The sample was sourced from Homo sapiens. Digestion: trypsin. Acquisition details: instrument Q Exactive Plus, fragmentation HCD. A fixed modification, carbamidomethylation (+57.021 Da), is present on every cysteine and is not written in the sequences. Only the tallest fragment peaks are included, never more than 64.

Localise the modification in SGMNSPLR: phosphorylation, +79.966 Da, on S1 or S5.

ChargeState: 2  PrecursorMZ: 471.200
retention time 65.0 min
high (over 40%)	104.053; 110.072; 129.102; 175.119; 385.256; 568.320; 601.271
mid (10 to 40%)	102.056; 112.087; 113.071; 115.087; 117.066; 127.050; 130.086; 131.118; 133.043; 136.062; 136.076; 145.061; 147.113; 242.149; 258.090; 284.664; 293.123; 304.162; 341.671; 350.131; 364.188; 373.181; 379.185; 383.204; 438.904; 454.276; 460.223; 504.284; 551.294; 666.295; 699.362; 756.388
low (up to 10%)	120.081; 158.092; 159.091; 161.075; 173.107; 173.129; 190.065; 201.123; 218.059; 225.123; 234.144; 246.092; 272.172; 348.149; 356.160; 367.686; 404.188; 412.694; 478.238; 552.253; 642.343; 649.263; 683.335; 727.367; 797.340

The modification lies on S5, hence SGMNS(+79.97)PLR. The ions b2 at 145.061, y4 at 552.253 and y5 at 666.295 fit S5 and not S1.

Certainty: secure, 99%
Fragment matches: Imm-M (104.053), Imm-R-NH3 (112.087), a2 (117.066), b2-H2O (127.050), b2 (145.061), y1-NH3 (158.092), y1 (175.119), b3-H2O (258.090), y5-H3PO4++ (284.664), y3 (385.256), y4-H3PO4 (454.276), y4 (552.253), y5-H3PO4 (568.320), y5 (666.295), y6-H3PO4 (699.362), y7-H3PO4 (756.388), y6 (797.340)